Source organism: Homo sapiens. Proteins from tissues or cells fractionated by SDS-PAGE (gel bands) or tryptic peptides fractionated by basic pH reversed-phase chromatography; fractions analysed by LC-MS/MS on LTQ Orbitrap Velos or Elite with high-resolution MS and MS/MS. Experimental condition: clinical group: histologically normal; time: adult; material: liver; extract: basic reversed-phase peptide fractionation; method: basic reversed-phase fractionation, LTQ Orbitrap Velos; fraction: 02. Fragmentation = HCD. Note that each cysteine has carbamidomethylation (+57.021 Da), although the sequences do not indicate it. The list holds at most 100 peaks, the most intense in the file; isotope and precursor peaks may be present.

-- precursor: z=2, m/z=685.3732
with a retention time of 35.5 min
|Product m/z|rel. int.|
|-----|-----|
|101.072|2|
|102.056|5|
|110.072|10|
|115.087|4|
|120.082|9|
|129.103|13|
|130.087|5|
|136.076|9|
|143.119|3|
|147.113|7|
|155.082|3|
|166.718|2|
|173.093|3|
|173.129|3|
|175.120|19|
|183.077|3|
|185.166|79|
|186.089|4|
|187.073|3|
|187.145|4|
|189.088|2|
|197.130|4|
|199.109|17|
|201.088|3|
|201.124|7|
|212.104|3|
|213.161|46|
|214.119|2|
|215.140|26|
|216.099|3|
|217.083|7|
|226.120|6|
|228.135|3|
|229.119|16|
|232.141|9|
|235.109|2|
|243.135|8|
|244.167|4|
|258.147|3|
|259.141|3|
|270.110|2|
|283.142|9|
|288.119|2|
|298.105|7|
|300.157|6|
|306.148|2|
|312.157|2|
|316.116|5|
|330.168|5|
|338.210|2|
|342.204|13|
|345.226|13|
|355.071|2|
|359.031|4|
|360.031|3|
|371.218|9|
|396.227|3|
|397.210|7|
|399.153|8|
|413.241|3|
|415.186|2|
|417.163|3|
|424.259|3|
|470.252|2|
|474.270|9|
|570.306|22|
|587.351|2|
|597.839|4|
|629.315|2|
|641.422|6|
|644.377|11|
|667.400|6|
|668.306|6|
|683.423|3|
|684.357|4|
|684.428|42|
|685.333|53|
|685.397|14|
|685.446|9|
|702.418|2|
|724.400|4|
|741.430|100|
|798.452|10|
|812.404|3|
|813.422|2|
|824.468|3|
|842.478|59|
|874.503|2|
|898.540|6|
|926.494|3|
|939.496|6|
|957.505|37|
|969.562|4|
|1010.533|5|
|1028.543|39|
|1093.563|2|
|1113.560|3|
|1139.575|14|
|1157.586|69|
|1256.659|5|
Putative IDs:
1. IVEADTPGIQ[Deamidated]IGR (confidence 0.99)
PTMs: deamidation on Q10
Elemental formula: C59H100N16O21
Calculated mass: 1368.7249 Da
Intensity explained: 66%
Protein: Medium-chain specific acyl-CoA dehydrogenase, mitochondrial (ACADM, P11310)
Position in protein: 223-235
Measured neutral mass: 1368.732 Da
Residues the ladder does not order: none
Labelled peaks: {"175.120": "y_1", "232.141": "y_2", "345.226": "y_3", "474.270": "y_4", "587.351": "y_5", "644.377": "y_6", "741.430": "y_7", "371.218": "y_7++", "842.478": "y_8", "957.505": "y_9", "1028.543": "y_10", "1157.586": "y_11", "1256.659": "y_12", "213.161": "b_2", "342.204": "b_3", "413.241": "b_4", "629.315": "b_6", "724.400": "y_7-NH3", "824.468": "y_8-H2O", "939.496": "y_9-H2O", "470.252": "y_9-H2O++", "1010.533": "y_10-H2O", "1139.575": "y_11-H2O", "185.166": "a_2", "155.082": "internal PG", "173.093": "internal EA-CO", "183.077": "internal EA-H2O", "187.073": "internal AD", "189.088": "internal DT-CO", "199.109": "internal TP", "201.088": "internal EA", "201.124": "internal VE-CO", "215.140": "internal IQ[Deamidated]-CO", "217.083": "internal DT", "229.119": "internal VE", "243.135": "internal IQ[Deamidated]", "270.110": "internal ADT-H2O", "288.119": "internal ADT", "298.105": "internal EAD-H2O", "300.157": "internal VEA", "316.116": "internal EAD", "397.210": "internal PGIQ[Deamidated]", "415.186": "internal VEAD", "417.163": "internal EADT", "102.056": "imm E"}